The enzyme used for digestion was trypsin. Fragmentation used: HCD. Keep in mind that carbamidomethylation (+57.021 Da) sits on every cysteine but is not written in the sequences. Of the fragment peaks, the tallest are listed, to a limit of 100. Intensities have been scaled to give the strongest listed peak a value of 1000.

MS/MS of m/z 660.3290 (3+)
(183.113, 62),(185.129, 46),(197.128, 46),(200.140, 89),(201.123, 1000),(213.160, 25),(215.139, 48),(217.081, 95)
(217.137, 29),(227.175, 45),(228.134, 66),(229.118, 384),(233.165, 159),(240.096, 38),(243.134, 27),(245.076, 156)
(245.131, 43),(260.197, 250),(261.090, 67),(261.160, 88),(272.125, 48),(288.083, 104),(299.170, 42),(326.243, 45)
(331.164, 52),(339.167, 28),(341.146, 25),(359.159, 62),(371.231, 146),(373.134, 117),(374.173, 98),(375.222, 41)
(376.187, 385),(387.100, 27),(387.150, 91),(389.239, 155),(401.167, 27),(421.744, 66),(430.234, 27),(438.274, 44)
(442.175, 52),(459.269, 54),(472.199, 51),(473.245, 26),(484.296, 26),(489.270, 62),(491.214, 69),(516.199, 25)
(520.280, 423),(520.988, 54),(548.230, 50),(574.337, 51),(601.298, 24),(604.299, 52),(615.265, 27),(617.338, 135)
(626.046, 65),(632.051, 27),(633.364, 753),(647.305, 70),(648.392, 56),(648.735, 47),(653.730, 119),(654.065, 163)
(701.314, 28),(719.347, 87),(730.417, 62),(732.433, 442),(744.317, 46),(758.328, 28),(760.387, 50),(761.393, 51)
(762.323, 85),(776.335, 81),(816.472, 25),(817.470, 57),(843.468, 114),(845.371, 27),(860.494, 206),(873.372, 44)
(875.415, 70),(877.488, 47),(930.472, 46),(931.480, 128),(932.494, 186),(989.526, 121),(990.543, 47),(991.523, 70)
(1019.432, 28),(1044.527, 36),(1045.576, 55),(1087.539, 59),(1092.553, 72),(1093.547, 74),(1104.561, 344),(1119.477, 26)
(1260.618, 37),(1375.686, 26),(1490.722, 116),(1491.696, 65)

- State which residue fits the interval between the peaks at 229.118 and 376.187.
  The peaks are 147.069 apart, matching phenylalanine (F) with residue mass 147.068.

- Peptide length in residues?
  17 amino acid residues.

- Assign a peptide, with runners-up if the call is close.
  DIFLDDGVDEQVLMELK (99%)

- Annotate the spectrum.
  a2 201.123, y5 633.364, y6 732.433, y4 520.280, b3 376.187, b2 229.118, y9 1104.561, y2 260.197, y7 860.494, int(IF-CO) 233.165, int(DE) 245.076, y3 389.239, y3-H2O 371.231, y8 989.526, int(DEQ) 373.134, y7-NH3 843.468, int(DDG) 288.083, int(LME) 374.173, int(DE-CO) 217.081, int(DDGV) 387.150, int(QV-CO) 200.140, int(IF) 261.160, b8 875.415, int(FLDD) 491.214, int(ME) 261.090, int(QV) 228.134, y7-H2O 2+ 421.744, b4 489.270, y9-NH3 1087.539, b5 604.299, int(EL-CO) 215.139, int(DGV) 272.125, int(LM) 245.131, int(LM-CO) 217.137, b6-H2O 701.314, int(EL) 243.134, int(LDDG) 401.167, y12 1375.686, int(VLME) 473.245, b10 1119.477, int(VL) 213.160